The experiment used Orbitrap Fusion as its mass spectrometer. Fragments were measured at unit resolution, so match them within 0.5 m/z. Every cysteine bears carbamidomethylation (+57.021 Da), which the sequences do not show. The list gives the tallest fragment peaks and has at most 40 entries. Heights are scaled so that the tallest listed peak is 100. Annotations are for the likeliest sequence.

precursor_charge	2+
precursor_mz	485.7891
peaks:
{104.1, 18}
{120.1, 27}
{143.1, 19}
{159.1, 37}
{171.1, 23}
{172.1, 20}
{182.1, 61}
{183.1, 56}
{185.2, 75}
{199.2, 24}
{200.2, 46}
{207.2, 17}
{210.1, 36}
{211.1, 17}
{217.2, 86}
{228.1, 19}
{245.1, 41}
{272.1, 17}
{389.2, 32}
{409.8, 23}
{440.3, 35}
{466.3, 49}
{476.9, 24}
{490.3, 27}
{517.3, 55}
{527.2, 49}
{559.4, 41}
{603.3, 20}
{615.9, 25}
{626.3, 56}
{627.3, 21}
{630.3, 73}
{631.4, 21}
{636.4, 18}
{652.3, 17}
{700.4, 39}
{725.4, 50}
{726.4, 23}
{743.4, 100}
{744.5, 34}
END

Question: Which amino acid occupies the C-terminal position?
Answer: R, that is, arginine.

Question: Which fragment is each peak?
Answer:
  185.2 y1 +R[Label:13C(6)15N(4)]
  389.2 y3 +GF
  517.3 y4 +Q
  630.3 y5 +I
  743.4 y6 +I
  228.1 b2 +QV
  210.1 b2-H2O
  200.2 a2
  476.9 prec-H2O++
  120.1 imm(F)
  631.4 y5 iso1
  744.5 y6 iso1

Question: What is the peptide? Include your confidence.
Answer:
1) QVIIQGFR[Label:13C(6)15N(4)] (confidence 0.99)